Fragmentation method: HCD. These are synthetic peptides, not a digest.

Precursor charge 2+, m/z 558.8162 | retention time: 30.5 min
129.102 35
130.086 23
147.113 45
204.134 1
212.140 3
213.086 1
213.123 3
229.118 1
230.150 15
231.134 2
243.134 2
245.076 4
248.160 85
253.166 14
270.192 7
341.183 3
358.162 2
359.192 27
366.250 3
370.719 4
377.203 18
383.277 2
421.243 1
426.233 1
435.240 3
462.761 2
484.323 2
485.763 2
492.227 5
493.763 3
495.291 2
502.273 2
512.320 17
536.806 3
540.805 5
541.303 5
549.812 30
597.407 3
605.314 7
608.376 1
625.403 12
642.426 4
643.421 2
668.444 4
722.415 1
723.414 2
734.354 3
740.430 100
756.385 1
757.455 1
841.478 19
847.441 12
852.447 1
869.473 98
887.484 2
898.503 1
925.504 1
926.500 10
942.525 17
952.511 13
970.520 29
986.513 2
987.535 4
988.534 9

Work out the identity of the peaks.
y1 147.11; y2 248.16; y3 377.20; y4 492.23; y5 605.31; y6 734.35; y7 847.44; y8(2+) 502.27; b2 270.19; b3 383.28; b4 512.32; b5 625.40; b6 740.43; b6(2+) 370.72; b7 869.47; b7(2+) 435.24; b8 970.52; b8(2+) 485.76; y1-H2O 129.10; y1-NH3 130.09; y2-H2O 230.15; y2-NH3 231.13; y3-H2O 359.19; y8-NH3 986.51; y8-NH3(2+) 493.76; b2-NH3 253.17; b3-NH3 366.25; b4-NH3 495.29; b5-NH3 608.38; b6-H2O 722.42; b7-NH3 852.45; b7-H2O(2+) 426.23; b8-H2O 952.51; a4 484.32; a5 597.41; a7 841.48; a8 942.53; parent-H2O(2+) 549.81; int LD 229.12; int LE 243.13; int DE 245.08; int ELD 358.16

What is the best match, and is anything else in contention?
{"LRLELDETK": "99%"}

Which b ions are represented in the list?
b2, b3, b4, b5, b6, b7 and b8.

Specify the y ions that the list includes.
y1, y2, y3, y4, y5, y6, y7 and y8.

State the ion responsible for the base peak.
You are looking at b6 at m/z 740.430, which corresponds to the first 6 residues (LRLELD), charge 1+.